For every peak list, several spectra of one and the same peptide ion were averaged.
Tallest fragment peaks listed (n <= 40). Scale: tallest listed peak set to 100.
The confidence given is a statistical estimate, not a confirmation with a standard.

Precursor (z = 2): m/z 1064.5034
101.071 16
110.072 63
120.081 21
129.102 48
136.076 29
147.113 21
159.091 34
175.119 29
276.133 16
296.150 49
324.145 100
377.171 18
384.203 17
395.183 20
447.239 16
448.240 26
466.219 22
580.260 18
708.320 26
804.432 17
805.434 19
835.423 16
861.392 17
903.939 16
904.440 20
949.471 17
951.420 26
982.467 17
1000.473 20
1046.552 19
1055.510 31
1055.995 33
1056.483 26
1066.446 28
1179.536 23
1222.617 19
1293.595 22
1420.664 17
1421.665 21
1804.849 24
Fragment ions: 835.42 (y(7)); 949.47 (y(8) +N); 1804.85 (y(16)); 324.15 (b(2) +HW); 395.18 (b(3) +A); 466.22 (b(4) +A); 580.26 (b(5) +N); 708.32 (b(6) +Q); 951.42 (b(8) +GW); 1066.45 (b(9) +D); 1179.54 (b(10) +L); 1421.67 (b(12) +NK); 861.39 (b(15)^2+ +DGQ); 276.13 (y(2)-H2O); 377.17 (b(3)-H2O); 296.15 (a(2)); 1056.00 (precursor-NH3^2+); 101.07 (Q immonium); 110.07 (H immonium); 120.08 (F immonium); 159.09 (W immonium); 1056.48 (precursor-NH3^2+ isotope)
Peptide call: HWAANQGWDLNKDGQIQF, probability 99%
Mods: none
Formula: C96H134N28O28
Theoretical neutral mass: 2126.9922 Da
Residues whose order the peaks leave open: H1-W2, G7-W8, D13-Q15, I16-F18

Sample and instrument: Sample from Escherichia coli. Spectra were acquired by HCD fragmentation.